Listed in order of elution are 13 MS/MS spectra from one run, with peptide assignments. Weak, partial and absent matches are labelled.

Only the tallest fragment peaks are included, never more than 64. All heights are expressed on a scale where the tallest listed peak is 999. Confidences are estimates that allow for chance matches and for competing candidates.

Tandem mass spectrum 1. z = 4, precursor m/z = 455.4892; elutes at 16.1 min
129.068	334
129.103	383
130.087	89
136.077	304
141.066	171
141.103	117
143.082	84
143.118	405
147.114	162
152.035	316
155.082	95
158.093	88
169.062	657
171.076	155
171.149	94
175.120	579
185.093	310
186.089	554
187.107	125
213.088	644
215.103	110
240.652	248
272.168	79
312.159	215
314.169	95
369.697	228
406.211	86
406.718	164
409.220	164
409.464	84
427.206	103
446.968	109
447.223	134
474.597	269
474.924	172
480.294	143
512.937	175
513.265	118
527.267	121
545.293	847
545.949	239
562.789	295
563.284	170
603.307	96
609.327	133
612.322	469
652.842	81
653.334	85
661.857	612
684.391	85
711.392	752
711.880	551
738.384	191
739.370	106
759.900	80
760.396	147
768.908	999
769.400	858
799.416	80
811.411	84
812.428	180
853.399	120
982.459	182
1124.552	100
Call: GQPDVVVK[Methyl]EDEEYK[Methyl]R [probable]
Bond coverage: 11 of 14 | Observed mass: 1817.928 Da
Peak assignments: y(12)(2+) = 768.908, y(13)(3+) = 545.293, y(11)(2+) = 711.392, b(2)-17 = 169.062, int(PD) = 213.088, y(10)(2+) = 661.857, y(1) = 175.120, b(2) = 186.089, y(9)(2+) = 612.322, int(PD-28) = 185.093, imm. Y = 136.077, y(8)(2+) = 562.789, y(11)(3+) = 474.597, y(3)(2+) = 240.652, y(5)(2+) = 369.697, int(PDV) = 312.159, y(5) = 738.384, y(7) = 982.459, y(12)(3+) = 512.937, y(13)(4+) = 409.220, y(12)-17(2+) = 760.396, y(3) = 480.294, int(DV-28) = 187.107, y(6) = 853.399, int(DV) = 215.103, y(6)(2+) = 427.206, y(8) = 1124.552, y(9)-18(2+) = 603.307, a(2) = 158.093, y(10)-17(2+) = 653.334, y(10)-18(2+) = 652.842, y(12)-18(2+) = 759.900

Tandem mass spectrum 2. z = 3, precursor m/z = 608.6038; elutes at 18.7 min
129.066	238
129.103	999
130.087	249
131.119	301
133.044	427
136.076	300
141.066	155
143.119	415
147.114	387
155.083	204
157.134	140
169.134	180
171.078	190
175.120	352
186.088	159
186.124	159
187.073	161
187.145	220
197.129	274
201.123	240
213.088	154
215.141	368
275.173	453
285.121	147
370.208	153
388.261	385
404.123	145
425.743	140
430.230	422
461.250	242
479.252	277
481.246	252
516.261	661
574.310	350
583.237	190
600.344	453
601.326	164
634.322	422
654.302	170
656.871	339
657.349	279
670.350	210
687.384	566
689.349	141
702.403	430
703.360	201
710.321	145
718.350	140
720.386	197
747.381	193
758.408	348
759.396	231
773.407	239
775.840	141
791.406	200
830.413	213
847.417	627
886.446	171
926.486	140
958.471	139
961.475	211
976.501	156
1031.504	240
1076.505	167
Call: LC[Carbamidomethyl]NEC[Carbamidomethyl]ADGSFH[Carbamidomethyl]LSTR [outside chance]
Observed mass: 1822.790 Da
Peak assignments: imm. C(cam) = 133.044, y(1) = 175.120, y(8)(2+) = 481.246, y(8) = 961.475, y(5) = 670.350, y(7)-18 = 886.446, y(11)(2+) = 654.302, y(9) = 1076.505, y(13)(2+) = 775.840

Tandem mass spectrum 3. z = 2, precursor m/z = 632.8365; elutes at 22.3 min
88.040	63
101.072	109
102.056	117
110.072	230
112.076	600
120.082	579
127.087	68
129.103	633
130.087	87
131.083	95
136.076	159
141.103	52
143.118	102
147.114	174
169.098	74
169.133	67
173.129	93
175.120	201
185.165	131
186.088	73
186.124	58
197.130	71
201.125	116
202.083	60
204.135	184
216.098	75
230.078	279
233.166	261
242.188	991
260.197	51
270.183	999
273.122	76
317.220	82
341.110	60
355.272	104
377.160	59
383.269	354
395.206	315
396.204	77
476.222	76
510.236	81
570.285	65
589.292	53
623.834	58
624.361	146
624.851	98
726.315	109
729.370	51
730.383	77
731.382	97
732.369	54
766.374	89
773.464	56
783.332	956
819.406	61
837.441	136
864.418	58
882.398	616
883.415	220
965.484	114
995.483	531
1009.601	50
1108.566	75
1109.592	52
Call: K[Formyl]LLVGSEDYGR [probable]
Bond coverage: 8 of 10 | Observed mass: 1263.658 Da
Peak assignments: b(2) = 270.183, a(2) = 242.188, y(7) = 783.332, a(1) = 129.103, y(8) = 882.398, y(9) = 995.483, b(3) = 383.269, y(3) = 395.206, y(1) = 175.120, imm. Y = 136.076, imm. E = 102.056, y(6) = 726.315, a(3) = 355.272, y(4) = 510.236, y(10) = 1108.566, imm. D = 88.040, precursor-18(2+) = 623.834

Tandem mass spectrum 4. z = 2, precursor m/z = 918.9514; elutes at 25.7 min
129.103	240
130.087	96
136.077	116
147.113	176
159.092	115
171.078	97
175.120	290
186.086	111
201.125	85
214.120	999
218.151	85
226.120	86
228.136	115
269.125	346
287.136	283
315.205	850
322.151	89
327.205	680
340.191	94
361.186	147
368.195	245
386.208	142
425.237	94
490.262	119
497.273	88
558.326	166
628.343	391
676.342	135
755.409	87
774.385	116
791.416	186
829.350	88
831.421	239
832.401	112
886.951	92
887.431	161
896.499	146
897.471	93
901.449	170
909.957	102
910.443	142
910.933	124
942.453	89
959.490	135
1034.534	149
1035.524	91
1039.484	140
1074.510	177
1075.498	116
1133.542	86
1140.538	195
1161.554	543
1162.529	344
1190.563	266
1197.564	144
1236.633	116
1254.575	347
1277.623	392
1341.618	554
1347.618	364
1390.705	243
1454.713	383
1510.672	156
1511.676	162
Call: GK[Formyl]LYWSDQGTDSGVPAK [favoured] / [Formyl]-GKLYWSDQGTDSGVPAK [outside chance]
The doubt is over which residue is modified.
Observed mass: 1835.888 Da
Peak assignments (first sequence): b(2) = 214.120, y(3) = 315.205, b(3) = 327.205, y(12) = 1161.554, y(13) = 1347.618, int(QGT-18) = 269.125, int(QGT) = 287.136, y(1)-18 = 129.103, y(9) = 831.421, y(11) = 1074.510, y(1) = 147.113, y(6) = 558.326, y(14) iso1 = 1511.676, y(14) = 1510.672, precursor-17(2+) = 910.443, b(5) = 676.342, y(10) = 959.490, b(4) = 490.262, y(8) = 774.385, imm. Y = 136.077, imm. W = 159.092, int(QG) = 186.086, y(1)-17 = 130.087, y(10)-17 = 942.453, y(2)-17 = 201.125, y(2) = 218.151

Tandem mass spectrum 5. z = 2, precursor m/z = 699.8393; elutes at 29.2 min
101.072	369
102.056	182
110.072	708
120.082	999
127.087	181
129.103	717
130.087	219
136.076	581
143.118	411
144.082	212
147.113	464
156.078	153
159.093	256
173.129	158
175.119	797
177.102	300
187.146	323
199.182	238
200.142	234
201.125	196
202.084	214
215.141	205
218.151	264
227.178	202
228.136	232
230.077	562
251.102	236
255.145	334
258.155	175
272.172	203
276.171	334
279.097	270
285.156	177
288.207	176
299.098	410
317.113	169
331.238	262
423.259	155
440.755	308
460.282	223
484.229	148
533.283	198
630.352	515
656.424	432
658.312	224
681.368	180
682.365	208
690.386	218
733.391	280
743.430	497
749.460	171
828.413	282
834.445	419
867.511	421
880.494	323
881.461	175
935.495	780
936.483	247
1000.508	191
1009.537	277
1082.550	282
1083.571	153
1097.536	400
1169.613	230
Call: no confident match
Observed mass: 1397.664 Da

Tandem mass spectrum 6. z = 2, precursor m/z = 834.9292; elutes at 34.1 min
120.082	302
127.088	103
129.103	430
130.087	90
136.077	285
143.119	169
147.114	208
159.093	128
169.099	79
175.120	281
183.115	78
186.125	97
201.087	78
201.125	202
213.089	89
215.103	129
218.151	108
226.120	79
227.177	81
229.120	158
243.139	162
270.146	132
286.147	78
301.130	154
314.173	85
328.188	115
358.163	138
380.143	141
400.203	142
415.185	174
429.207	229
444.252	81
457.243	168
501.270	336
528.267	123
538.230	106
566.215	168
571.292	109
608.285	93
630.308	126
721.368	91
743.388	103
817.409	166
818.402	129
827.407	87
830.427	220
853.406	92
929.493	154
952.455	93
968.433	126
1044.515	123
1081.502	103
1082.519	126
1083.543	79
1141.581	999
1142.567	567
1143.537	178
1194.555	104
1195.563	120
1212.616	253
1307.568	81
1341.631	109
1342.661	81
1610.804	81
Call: unassigned
Observed mass: 1667.844 Da

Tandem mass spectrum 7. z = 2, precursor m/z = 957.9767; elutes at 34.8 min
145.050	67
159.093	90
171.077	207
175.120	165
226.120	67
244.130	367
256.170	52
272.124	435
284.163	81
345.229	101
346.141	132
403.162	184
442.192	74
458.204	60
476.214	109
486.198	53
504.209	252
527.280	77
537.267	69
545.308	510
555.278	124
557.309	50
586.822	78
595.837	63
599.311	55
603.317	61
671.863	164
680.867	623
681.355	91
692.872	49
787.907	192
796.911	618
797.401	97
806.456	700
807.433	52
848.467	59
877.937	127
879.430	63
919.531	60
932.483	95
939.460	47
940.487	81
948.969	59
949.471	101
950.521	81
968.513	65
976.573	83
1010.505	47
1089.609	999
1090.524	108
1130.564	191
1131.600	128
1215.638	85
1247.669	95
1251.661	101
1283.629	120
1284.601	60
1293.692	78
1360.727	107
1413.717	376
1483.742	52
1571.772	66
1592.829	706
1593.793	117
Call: ASWSSLSMDEK[Methyl]VELYR [outside chance] / ASWSSLSMDE[Methyl]KVELYR [outside chance] / ASWSSLSMDEKVE[Methyl]LYR [outside chance] / QPVGRFFGNSWAETYR [outside chance]
Observed mass: 1913.939 Da
Peak assignments (first sequence): y(1) = 175.120, y(10) = 1283.629, precursor-17(2+) = 949.471, imm. W = 159.093, y(7) = 950.521, precursor-18(2+) = 948.969, y(12) = 1483.742

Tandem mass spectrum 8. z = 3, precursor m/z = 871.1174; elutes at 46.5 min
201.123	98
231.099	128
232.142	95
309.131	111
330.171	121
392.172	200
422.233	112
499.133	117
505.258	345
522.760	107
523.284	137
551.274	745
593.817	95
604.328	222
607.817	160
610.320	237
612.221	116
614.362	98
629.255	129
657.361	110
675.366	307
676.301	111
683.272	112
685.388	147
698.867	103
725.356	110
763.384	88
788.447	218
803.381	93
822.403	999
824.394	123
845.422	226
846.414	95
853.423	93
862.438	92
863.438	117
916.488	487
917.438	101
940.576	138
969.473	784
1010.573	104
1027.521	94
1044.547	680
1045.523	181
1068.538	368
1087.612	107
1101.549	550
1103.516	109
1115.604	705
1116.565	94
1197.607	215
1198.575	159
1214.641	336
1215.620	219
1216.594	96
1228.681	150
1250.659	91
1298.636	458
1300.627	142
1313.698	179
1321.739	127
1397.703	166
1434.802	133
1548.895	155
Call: K[Methyl]LTAGEAC[Carbamidomethyl]AQGLVTEVFPDSTFQK [uncertain] / KLTAGE[Methyl]AC[Carbamidomethyl]AQGLVTEVFPDSTFQK [outside chance]
The doubt is over which residue is modified.
Observed mass: 2610.330 Da
Peak assignments (first sequence): y(7) = 822.403, y(8) = 969.473, b(11)(2+) = 551.274, b(11) = 1101.549, y(11) = 1298.636, y(9) = 1068.538, b(12) = 1214.641, y(5) = 610.320, b(8) = 845.422, b(12)-17 = 1197.607, b(13) = 1313.698, y(12) = 1397.703, b(12)(2+) = 607.817, b(7) = 685.388, y(4) = 523.284, int(TE) = 231.099, y(3) = 422.233, int(PDSTFQ) = 676.301, b(13)(2+) = 657.361, y(6) = 725.356, b(10)(2+) = 522.760, b(14)-18(2+) = 698.867, int(VT) = 201.123, b(6) = 614.362, b(15)-18(2+) = 763.384

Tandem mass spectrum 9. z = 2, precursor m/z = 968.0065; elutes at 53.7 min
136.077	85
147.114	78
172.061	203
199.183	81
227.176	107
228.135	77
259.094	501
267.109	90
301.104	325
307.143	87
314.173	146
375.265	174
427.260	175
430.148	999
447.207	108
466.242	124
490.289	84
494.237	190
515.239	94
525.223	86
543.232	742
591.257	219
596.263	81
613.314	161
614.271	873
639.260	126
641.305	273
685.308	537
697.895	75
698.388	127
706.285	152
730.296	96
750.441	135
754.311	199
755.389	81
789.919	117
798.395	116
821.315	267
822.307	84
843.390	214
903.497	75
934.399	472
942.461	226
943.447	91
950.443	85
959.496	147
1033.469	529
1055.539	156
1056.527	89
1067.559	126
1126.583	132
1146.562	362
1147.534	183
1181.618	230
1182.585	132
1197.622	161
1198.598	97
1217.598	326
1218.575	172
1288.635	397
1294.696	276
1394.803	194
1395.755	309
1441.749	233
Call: unidentified
Observed mass: 1933.998 Da

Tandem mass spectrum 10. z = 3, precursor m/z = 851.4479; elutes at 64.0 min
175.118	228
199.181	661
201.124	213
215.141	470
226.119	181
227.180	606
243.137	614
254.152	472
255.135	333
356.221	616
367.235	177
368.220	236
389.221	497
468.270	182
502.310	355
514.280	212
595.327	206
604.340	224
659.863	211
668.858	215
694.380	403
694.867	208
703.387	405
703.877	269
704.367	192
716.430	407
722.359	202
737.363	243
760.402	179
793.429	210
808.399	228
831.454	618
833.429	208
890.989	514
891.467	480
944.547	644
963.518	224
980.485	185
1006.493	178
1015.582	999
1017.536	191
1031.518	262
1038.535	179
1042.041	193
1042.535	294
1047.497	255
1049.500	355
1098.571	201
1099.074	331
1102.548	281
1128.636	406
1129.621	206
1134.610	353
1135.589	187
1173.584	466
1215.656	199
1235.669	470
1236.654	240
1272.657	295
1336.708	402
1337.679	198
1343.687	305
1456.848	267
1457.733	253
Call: LLEVSDDPQVLAVAAH[Carbamidomethyl]DVGEYVR [outside chance]
Observed mass: 2551.322 Da
Peak assignments: a(2) = 199.181, b(3) = 356.221, b(2) = 227.180, y(16)(2+) = 890.989, y(10) = 1173.584, y(20)(2+) = 1099.074, y(12) = 1343.687, y(11) = 1272.657, y(9) = 1102.548, y(8) = 1031.518, y(1) = 175.118, y(6)-18 = 704.367, b(9)-17 = 980.485

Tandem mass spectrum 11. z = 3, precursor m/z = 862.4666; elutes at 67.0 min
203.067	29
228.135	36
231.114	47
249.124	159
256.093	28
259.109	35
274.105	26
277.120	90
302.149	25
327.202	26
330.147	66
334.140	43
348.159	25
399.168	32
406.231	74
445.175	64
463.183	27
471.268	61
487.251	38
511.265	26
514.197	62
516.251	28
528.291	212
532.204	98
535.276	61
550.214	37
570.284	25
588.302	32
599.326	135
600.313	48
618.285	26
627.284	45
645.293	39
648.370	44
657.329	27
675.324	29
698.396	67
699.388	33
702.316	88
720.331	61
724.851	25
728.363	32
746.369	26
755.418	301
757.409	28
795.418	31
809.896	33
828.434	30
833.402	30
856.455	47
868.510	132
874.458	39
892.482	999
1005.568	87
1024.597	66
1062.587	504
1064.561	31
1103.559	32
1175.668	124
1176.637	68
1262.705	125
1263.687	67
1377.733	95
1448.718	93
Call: GGYDVEIK[Methyl]NITDELGVLGVAGPQAR [outside chance] / GGYDVE[Methyl]IKNITDELGVLGVAGPQAR [outside chance] / GGYD[Methyl]VEIKNITDELGVLGVAGPQAR [outside chance]
The doubt is over which residue is modified.
Observed mass: 2584.378 Da
Peak assignments (first sequence): y(8) = 755.418, y(5) = 528.291, y(6) = 599.326, y(9) = 868.510, y(7) = 698.396, y(11) = 1024.597, y(4) = 471.268, precursor-18(3+) = 856.455, int(GVA) = 228.135, b(15)(2+) = 809.896, b(10) = 1103.559, int(GVLG) = 327.202, y(5)-17 = 511.265, b(13)(2+) = 724.851

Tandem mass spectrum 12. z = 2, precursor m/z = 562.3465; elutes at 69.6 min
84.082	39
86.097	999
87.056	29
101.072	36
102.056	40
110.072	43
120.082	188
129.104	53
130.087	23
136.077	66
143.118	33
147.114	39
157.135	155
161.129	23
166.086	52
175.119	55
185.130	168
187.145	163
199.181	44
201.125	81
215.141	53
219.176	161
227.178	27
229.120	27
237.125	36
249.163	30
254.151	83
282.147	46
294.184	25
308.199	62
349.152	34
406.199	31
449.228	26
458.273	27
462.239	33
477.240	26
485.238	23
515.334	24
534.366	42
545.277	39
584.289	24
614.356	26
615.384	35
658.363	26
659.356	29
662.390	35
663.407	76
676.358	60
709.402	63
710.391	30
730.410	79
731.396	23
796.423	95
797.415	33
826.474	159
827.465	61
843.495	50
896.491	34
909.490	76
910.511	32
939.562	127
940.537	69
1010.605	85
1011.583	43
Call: IAIYELLFK[Methyl] [outside chance] / IAIYE[Methyl]LLFK [outside chance]
The doubt is over which residue is modified.
Observed mass: 1122.678 Da
Peak assignments (first sequence): imm. L/I = 86.097, imm. F = 120.082, b(2) = 185.130, y(6) = 826.474, a(2) = 157.135, y(7) = 939.562, y(8) = 1010.605, y(5) = 663.407, imm. Y = 136.077, y(2) = 308.199, int(LL-28) = 199.181, y(4) = 534.366, imm. E = 102.056, y(1)-18 = 143.118, int(IYE) = 406.199, int(LL) = 227.178, int(AIYE) = 477.240, y(1) = 161.129

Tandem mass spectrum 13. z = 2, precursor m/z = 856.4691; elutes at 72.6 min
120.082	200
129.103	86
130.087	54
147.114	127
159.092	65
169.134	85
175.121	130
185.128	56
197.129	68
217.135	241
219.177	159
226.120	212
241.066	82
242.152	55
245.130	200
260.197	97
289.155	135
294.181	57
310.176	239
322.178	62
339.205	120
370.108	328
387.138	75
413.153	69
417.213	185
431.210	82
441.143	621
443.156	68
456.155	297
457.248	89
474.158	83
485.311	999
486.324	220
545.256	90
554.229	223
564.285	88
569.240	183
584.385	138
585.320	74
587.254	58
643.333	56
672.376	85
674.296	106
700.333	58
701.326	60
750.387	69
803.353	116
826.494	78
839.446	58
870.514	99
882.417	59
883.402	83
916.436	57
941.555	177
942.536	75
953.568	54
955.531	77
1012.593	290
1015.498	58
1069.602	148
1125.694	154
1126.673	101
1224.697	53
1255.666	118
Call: [Formyl]-ALPFWNEEIVPQIK [probable]
Bond coverage: 10 of 13 | Observed mass: 1710.924 Da
Peak assignments: y(4) = 485.311, b(3) = 310.176, imm. F = 120.082, y(9) = 1069.602, y(5) = 584.385, y(1) = 147.114, int(PQI) = 339.205, y(10) = 1255.666, int(PFWNE) = 674.296, y(2) = 260.197, int(PFWN) = 545.256, b(4) = 457.248, y(1)-18 = 129.103, int(PFW) = 431.210, y(7) = 826.494, y(8) = 955.531, y(12)(2+) = 750.387, imm. W = 159.092, a(2) = 185.128, b(5) = 643.333, y(1)-17 = 130.087

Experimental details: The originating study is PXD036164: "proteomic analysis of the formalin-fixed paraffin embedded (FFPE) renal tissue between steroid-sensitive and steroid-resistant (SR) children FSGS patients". The sample under study is from Homo sapiens. Pediatric focal segmental glomerulosclerosis patients were compared by steroid response to find proteins and pathways linked to steroid resistance. Formalin-fixed paraffin-embedded renal biopsies from steroid-sensitive and steroid-resistant patients were profiled by label-free LC-MS/MS proteomics. Recorded for this sample: material: kidney biopsy, formalin-fixed paraffin-embedded; clinical group: focal segmental glomerulosclerosis (children). Cleavage enzyme: trypsin. MS instrument: Q Exactive HF | fragmentation: HCD.